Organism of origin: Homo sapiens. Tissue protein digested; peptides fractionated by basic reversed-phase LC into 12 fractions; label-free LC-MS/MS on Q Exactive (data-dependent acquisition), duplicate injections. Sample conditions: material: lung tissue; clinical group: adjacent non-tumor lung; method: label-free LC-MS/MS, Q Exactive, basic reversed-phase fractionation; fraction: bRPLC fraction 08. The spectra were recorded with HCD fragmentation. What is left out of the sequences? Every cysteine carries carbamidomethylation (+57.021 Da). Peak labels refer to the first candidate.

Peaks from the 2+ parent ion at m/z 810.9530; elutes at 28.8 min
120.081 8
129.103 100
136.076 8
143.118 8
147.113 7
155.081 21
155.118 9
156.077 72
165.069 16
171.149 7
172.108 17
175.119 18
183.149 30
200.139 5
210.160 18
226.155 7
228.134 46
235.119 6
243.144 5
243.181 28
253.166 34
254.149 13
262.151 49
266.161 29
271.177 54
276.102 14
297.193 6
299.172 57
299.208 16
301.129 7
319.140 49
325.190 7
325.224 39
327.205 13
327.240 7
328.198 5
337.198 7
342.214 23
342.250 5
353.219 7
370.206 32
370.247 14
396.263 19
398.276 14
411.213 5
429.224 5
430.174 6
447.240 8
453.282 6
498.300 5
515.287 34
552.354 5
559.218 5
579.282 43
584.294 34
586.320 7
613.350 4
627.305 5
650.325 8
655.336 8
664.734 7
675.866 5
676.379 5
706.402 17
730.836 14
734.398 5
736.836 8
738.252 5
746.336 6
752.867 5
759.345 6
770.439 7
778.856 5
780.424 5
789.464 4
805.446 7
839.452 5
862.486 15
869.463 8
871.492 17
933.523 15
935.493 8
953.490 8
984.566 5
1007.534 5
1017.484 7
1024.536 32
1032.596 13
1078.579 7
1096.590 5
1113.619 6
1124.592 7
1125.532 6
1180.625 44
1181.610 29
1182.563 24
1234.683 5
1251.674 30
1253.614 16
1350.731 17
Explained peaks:
mz,ion
156.077,y1
319.140,y2
447.240,y3
584.294,y4
655.336,y5
839.452,y7
953.490,y8
1024.536,y9
1180.625,y11
1251.674,y12
1350.731,y13
675.866,y13++
172.108,b1
271.177,b2
370.247,b3
498.300,b5
301.129,y2-H2O
429.224,y3-H2O
253.166,b2-H2O
254.149,b2-NH3
353.219,b3-NH3
243.181,a2
342.250,a3
228.134,internal VAG
299.172,internal NAL
327.205,internal VVAG
337.198,internal AHK
370.206,internal ANAL
136.076,immonium Y
Sequence: [+43.0058]-KVVAGVANALAHKYH
Conf.: confident, 99%
Molecular formula: C73H117N23O19
Precursor mass error: +1.1 ppm
Share of listed intensity explained: 42%
Bond coverage: 13 of 14
Measured neutral mass: 1619.891 Da
Order taken from the database: A9-L10